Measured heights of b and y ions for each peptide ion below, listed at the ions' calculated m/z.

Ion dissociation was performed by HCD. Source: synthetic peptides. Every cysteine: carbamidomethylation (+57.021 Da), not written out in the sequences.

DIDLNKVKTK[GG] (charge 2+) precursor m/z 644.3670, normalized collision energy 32
• (229.118,50) <b_2>
• (261.156,40) <y_1>
• (344.145,100) <b_3>
• (359.235,3) <y_5^2>
• (362.203,56) <y_2>
• (416.256,8) <y_6^2>
• (457.229,12) <b_4>
• (472.798,20) <y_7^2>
• (490.298,64) <y_3>
• (530.311,42) <y_8^2>
• (571.272,3) <b_5>
• (586.854,20) <y_9^2>
• (589.367,50) <y_4>
• (717.462,41) <y_5>
• (798.436,29) <b_7>
• (831.505,66) <y_6>
• (926.531,7) <b_8>
• (944.589,26) <y_7>
• (1027.578,10) <b_9>
• (1059.616,47) <y_8>

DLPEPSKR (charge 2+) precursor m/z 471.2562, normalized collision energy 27
• (175.119,1) <y_1>
• (229.118,7) <b_2>
• (244.153,1) <y_4^2>
• (357.201,100) <y_6^2>
• (413.743,6) <y_7^2>
• (487.299,24) <y_4>
• (616.341,3) <y_5>
• (713.394,28) <y_6>

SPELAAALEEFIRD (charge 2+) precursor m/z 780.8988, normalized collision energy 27
• (134.045,10) <y_1>
• (185.092,23) <b_2>
• (290.146,27) <y_2>
• (314.135,78) <b_3>
• (403.230,9) <y_3>
• (427.219,41) <b_4>
• (498.256,43) <b_5>
• (550.298,14) <y_4>
• (569.293,37) <b_6>
• (640.330,34) <b_7>
• (679.341,25) <y_5>
• (714.380,18) <b_13^2>
• (737.383,16) <y_13^2>
• (753.414,37) <b_8>
• (808.384,40) <y_6>
• (921.468,62) <y_7>
• (992.505,75) <y_8>
• (1063.542,100) <y_9>
• (1134.579,80) <y_10>
• (1247.663,24) <y_11>
• (1376.706,10) <y_12>